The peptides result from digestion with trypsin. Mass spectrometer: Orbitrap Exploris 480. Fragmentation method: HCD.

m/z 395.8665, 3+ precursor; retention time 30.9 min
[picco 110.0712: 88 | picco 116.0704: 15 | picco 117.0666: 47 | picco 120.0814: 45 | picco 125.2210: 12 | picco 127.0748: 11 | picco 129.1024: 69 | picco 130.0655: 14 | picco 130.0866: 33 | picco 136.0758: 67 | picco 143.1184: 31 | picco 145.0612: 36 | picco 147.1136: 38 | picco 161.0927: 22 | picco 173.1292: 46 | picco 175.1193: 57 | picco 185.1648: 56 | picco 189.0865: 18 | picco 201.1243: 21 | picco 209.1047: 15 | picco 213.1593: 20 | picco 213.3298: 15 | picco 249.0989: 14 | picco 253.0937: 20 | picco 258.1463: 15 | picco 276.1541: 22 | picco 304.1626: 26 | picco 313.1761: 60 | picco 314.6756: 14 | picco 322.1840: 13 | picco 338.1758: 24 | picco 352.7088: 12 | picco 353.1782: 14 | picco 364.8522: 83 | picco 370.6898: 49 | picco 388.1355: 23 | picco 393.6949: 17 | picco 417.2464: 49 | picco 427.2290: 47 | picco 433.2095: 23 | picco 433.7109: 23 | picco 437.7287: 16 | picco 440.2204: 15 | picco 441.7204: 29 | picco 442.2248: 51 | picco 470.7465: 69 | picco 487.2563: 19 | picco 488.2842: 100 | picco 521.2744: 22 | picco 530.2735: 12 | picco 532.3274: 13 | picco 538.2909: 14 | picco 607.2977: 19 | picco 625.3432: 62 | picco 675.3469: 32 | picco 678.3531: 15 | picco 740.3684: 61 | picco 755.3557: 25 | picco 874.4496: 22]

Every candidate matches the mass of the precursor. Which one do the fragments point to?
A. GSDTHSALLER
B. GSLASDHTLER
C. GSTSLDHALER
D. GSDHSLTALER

C, which is GSTSLDHALER. The counts of b and y ions that match are 6 for A, 7 for B, 13 for C and 7 for D.

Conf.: 0.99
Peak labels: 110.0712 H immonium | 117.0666 a(2)+ | 145.0612 b(2)+ | 161.0927 internal ST-CO | 173.1292 internal SL-CO | 175.1193 y(1)+ | 189.0865 internal ST | 201.1243 internal SL | 209.1047 internal HA | 253.0937 internal DH | 304.1626 y(2)+ | 313.1761 y(5)++ | 370.6898 y(6)++ | 417.2464 y(3)+ | 427.2290 y(7)++ | 441.7204 b(9)++ | 470.7465 y(8)++ | 488.2842 y(4)+ | 521.2744 y(9)++ | 625.3432 y(5)+ | 740.3684 y(6)+